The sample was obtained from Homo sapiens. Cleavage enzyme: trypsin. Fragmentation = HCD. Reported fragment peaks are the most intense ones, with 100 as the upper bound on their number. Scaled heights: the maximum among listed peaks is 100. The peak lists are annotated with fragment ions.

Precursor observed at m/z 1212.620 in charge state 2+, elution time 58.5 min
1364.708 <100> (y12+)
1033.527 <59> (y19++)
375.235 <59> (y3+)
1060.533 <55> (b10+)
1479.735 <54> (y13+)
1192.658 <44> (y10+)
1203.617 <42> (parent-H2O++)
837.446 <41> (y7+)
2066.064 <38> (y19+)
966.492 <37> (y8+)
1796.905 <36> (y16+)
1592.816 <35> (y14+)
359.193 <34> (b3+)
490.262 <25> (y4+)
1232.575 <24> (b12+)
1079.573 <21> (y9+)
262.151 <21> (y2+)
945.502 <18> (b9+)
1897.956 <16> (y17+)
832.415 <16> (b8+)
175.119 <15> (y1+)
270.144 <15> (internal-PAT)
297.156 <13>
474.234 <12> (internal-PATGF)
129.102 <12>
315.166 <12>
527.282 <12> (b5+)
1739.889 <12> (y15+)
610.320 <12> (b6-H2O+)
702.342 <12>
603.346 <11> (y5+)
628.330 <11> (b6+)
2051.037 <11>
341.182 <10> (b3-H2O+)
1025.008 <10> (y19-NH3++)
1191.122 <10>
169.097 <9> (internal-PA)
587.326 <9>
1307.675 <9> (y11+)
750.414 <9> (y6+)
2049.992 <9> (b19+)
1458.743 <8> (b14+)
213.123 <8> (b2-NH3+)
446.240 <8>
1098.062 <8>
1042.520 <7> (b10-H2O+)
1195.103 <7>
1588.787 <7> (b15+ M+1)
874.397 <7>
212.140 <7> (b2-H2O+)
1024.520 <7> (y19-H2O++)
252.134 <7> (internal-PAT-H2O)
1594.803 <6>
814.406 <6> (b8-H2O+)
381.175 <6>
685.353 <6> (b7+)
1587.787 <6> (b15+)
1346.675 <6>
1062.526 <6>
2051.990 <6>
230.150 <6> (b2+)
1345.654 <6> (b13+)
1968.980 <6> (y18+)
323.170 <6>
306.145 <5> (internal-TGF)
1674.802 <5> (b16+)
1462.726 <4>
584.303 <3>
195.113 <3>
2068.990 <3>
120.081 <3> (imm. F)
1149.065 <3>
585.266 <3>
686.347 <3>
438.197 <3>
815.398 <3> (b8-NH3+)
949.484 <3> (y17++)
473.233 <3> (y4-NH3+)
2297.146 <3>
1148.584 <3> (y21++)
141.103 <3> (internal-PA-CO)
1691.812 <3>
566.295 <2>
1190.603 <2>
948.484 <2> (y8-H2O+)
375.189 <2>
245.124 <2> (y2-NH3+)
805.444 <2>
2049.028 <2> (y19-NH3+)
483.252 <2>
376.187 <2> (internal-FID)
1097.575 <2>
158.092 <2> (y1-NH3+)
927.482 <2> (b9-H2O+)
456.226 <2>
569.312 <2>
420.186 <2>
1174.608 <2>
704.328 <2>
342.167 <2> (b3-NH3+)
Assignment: KTEPATGFIDGDLIESFLDISR, 0.99
PTMs: none | Formula: C108H170N26O37 | Calculated monoisotopic mass: 2423.2220 Da | Bonds covered: 21 of 21 | Source protein: DNA damage-binding protein 1 (DDB1, Q16531)